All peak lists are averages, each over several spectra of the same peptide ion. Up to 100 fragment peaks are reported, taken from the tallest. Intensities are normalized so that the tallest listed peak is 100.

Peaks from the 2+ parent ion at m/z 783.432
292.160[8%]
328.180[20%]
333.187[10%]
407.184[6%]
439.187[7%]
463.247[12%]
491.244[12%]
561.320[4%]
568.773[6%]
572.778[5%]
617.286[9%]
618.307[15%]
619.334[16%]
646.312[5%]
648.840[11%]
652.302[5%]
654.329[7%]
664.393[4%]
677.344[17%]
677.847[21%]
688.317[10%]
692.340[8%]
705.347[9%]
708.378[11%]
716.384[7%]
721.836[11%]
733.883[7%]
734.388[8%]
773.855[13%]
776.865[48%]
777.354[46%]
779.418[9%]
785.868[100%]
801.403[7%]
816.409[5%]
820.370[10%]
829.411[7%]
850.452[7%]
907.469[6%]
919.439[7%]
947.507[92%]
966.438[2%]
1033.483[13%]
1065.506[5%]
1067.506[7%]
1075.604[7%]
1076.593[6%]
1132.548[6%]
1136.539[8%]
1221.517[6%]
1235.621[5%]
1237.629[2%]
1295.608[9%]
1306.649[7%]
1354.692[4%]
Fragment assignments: 664.393 [y6], 850.452 [y8 +GE], 947.507 [y9 +P], 1075.604 [y10 +K], 677.344 [y12^2 +DY], 733.883 [y13^2 +I], 328.180 [b3 +VID], 491.244 [b4 +Y], 619.334 [b5 +K], 716.384 [b6 +P], 1065.506 [b9 +GEY], 1136.539 [b10 +A], 568.773 [b10^2], 1235.621 [b11 +V], 618.307 [b11^2], 1306.649 [b12 +A], 463.247 [a4], 407.184 [internal DYK], 617.286 [internal PGEYAV], 677.847 [y12^2 isotope], 734.388 [y13^2 isotope], 1076.593 [y10 isotope]
Plausible peptides:
- VIDYKPGEYAVAIK: 99%
PTMs: none; Calculated monoisotopic mass: 1564.8501 Da; Share of listed intensity explained: 42%; Bond coverage: 11 of 13

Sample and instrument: The sample was sourced from Zea mays. Fragmentation technique: CID.